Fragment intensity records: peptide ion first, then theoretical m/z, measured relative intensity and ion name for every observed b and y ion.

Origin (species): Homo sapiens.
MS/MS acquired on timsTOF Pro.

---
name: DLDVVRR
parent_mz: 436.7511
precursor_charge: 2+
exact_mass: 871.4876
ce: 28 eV
msms:
  - [229.118, 76.1, "b2"]
  - [331.220, 21.1, "y2"]
  - [344.145, 50.4, "b3"]
  - [430.288, 43.1, "y3"]
  - [443.214, 24.8, "b4"]
  - [529.357, 83.5, "y4"]
  - [542.282, 19.3, "b5"]
  - [644.384, 100.0, "y5"]
  - [698.383, 30.3, "b6"]

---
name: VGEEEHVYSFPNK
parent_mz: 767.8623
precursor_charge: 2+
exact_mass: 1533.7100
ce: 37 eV
msms:
  - [261.156, 47.1, "y2"]
  - [286.140, 60.2, "b3"]
  - [358.208, 100.0, "y3"]
  - [415.182, 32.6, "b4"]
  - [505.277, 21.0, "y4"]
  - [544.225, 17.4, "b5"]
  - [592.309, 44.9, "y5"]
  - [681.284, 76.8, "b6"]
  - [755.372, 58.0, "y6"]
  - [780.352, 32.6, "b7"]
  - [854.441, 37.7, "y7"]
  - [943.416, 33.3, "b8"]
  - [991.500, 41.3, "y8"]
  - [1030.448, 47.8, "b9"]
  - [1120.542, 15.9, "y9"]
  - [1388.612, 35.5, "b12"]

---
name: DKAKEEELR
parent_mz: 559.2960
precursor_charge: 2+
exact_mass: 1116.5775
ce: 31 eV
msms:
  - [244.129, 57.4, "b2"]
  - [288.203, 10.4, "y2"]
  - [315.166, 21.7, "b3"]
  - [417.246, 21.7, "y3"]
  - [546.288, 58.3, "y4"]
  - [675.331, 100.0, "y5"]
  - [701.346, 32.2, "b6"]
  - [803.426, 36.5, "y6"]
  - [830.389, 37.4, "b7"]
  - [874.463, 51.3, "y7"]

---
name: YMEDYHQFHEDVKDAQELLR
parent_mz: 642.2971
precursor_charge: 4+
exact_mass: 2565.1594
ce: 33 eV
msms:
  - [288.203, 26.2, "y2"]
  - [295.111, 51.0, "b2"]
  - [401.287, 52.1, "y3"]
  - [486.777, 80.7, "y8²⁺"]
  - [530.330, 21.2, "y4"]
  - [536.311, 61.8, "y9²⁺"]
  - [539.181, 19.7, "b4"]
  - [557.719, 10.0, "b8²⁺"]
  - [593.825, 16.2, "y10²⁺"]
  - [626.248, 31.3, "b9²⁺"]
  - [658.346, 78.8, "y11²⁺"]
  - [658.388, 60.6, "y5"]
  - [726.876, 35.5, "y12²⁺"]
  - [729.425, 45.9, "y6"]
  - [748.283, 11.6, "b11²⁺"]
  - [800.410, 17.4, "y13²⁺"]
  - [839.303, 5.8, "b6"]
  - [844.452, 100.0, "y7"]
  - [864.439, 39.0, "y14²⁺"]
  - [932.969, 29.0, "y15²⁺"]
  - [972.547, 42.1, "y8"]
  - [1014.500, 13.9, "y16²⁺"]
  - [1071.616, 3.9, "y9"]
  - [1072.014, 12.0, "y17²⁺"]
  - [1136.535, 17.4, "y18²⁺"]
  - [1186.643, 8.9, "y10"]